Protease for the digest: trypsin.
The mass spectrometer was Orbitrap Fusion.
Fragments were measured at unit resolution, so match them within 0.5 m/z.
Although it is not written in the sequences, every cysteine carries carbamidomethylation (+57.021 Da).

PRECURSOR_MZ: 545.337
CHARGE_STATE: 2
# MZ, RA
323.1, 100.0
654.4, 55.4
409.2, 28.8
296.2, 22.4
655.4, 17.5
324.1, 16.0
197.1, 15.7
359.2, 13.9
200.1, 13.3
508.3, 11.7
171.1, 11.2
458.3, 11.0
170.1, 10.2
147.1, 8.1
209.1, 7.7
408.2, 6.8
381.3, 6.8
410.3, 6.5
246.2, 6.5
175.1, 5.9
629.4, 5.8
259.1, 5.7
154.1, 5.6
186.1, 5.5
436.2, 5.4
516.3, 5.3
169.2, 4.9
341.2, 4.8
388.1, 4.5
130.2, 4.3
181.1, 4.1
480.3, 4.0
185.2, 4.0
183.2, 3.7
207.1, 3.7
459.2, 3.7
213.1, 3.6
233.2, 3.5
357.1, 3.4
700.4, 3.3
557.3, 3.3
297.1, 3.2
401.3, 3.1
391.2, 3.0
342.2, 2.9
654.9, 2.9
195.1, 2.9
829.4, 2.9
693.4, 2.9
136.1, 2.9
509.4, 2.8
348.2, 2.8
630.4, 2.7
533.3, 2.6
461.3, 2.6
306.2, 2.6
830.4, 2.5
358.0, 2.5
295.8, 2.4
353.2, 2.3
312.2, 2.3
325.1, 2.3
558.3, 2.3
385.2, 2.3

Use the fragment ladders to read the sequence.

Converting the precursor at m/z 545.337 (2+) to neutral mass gives 1088.659 Da.

y ladder as read from the C-terminus, with water plus a proton (19.018) as the base:
y1 147.1: +128.1 = K/Q
y2 246.2: +99.1 = V
y3 359.2: +113.0 = L/I
y4 458.3: +99.1 = V
y5 557.3: +99.0 = V
y6 654.4: +97.1 = P
MH+ - last y ion: 435.3 = residues left unassigned

b series, read from the N-terminus, starting from a proton (1.007):
b2 209.1: +208.1 = a gap (could be A + H, in either order)
b3 323.1: +114.0 = N
b4 436.2: +113.1 = L/I
b5 533.3: +97.1 = P

These steps get as far as <208.1>NLPVVLV(K/Q), leaving the gaps open. L is written for L/I.

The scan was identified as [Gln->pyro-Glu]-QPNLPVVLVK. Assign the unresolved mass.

[Gln->pyro-Glu]-QP weighs 208.085, for the gap of 208.1.
Calculated mass 1088.659 Da; observed 1088.659 Da.

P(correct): 99%
Peaks accounted for:
ion	m/z
y1	147.1
a2	181.1
b2	209.1
y2	246.2
b3-NH3	306.2
b3	323.1
y3-H2O	341.2
y3	359.2
a4	408.2
b4	436.2
y4	458.3
y4 isotope	459.2
b5-NH3	516.3
b5	533.3
y5	557.3
y6	654.4